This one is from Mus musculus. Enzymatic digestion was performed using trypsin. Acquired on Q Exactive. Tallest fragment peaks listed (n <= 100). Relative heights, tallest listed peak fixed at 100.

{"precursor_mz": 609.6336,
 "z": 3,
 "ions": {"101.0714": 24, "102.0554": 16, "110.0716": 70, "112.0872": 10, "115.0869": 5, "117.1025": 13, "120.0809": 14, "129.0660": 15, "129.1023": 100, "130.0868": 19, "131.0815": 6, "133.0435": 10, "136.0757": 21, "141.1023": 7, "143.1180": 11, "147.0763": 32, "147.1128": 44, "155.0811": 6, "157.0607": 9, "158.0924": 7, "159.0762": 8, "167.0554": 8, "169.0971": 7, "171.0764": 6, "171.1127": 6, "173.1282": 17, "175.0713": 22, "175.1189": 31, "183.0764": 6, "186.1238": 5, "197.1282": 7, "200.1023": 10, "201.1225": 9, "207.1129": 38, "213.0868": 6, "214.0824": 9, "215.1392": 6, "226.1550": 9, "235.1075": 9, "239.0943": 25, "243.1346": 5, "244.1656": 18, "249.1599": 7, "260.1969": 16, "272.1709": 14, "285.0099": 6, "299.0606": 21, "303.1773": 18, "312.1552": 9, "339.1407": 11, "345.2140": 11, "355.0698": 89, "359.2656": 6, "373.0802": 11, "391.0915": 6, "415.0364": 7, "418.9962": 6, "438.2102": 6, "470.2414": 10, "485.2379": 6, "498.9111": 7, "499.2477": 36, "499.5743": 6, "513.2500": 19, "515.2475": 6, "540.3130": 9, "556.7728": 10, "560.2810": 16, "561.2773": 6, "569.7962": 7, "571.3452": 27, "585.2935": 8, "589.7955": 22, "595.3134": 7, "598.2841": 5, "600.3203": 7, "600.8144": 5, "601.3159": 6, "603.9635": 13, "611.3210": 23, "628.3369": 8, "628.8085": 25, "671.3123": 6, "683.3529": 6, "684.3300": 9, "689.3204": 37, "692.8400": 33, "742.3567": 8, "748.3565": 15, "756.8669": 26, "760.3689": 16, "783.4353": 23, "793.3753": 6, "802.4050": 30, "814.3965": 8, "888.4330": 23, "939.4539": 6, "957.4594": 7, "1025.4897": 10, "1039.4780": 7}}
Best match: AQQRFEQHLEQEQR (0.99)
Chemical formula: C76H119N27O26; Error: -1.6 ppm; Matched intensity: 28%; Bond coverage: 8 of 13; Source protein: Centrosomal protein of 131 kDa (Cep131, Q62036); Residues: 751-764; Neutral mass: 1825.879 Da
Assignments: imm Q at 101.0714, imm E at 102.0554, imm H at 110.0716, imm R-NH3 at 112.0872, imm F at 120.0809, y1-NH3 at 158.0924, y1 at 175.1189, b2-NH3 at 183.0764, b2 at 200.1023, y2 at 303.1773, y7^2 at 470.2414, b8^2 at 513.2500, y4 at 560.2810, b9-NH3^2 at 561.2773, b9^2 at 569.7962, precursor-NH3^3 at 603.9635, y5-H2O at 671.3123, y5 at 689.3204, b6-H2O at 742.3567, b6 at 760.3689, y6 at 802.4050, y12^2 at 814.3965, b7 at 888.4330, y7 at 939.4539, b8 at 1025.4897